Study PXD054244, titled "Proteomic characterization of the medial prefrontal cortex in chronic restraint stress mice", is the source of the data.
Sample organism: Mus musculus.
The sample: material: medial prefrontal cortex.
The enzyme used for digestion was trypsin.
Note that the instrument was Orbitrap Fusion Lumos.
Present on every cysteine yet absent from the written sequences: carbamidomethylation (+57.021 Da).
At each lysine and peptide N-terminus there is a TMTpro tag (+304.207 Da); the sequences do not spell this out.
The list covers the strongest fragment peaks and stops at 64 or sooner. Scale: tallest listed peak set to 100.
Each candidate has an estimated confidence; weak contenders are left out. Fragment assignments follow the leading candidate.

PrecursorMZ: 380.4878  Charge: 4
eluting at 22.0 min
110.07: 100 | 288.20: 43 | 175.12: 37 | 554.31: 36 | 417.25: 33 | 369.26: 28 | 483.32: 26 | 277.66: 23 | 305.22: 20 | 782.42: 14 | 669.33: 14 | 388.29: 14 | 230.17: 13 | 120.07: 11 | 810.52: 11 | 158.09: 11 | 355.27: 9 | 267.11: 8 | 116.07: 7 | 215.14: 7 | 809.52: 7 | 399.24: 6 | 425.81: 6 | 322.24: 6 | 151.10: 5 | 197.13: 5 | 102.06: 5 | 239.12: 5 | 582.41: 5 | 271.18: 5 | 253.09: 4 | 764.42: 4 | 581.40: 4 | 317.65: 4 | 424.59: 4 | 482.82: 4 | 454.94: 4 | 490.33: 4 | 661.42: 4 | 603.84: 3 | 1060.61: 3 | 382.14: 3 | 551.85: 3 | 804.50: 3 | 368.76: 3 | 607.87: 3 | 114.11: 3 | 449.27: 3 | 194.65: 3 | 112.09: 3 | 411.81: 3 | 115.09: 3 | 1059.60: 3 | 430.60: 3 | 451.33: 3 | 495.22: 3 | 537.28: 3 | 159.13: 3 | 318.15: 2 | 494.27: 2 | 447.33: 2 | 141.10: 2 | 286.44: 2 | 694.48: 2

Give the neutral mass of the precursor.
(m/z − 1.00728) × 4 = 1517.922 Da.

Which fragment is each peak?
y1 +R at 175.12; y2 +I at 288.20; y3 +E at 417.25; y4 +H at 554.31; y4++ at 277.66; y5 +D at 669.33; y6 +L at 782.42; b1++ +K at 369.26; b2++ +L at 425.81; b3++ +D at 483.32; b4++ +H at 551.85; y1-NH3 at 158.09; y2-NH3 at 271.18; y3-H2O at 399.24; y4-NH3 at 537.28; y6-H2O at 764.42; int. HE-CO at 239.12; int. DH at 253.09; int. HE at 267.11; int. DHE at 382.14; int. LDHE at 495.22; E immonium at 102.06; H immonium at 110.07; R-NH3 immonium at 112.09; intact tag at 305.22

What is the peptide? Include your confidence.
KLDHEIR
Assignment confidence: almost certain

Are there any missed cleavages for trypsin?
Yes, 1; the enzyme did not cut after K1.

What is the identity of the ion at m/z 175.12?
The ion observed at m/z 175.12 is y1. It represents the last residue (R), charge 1+.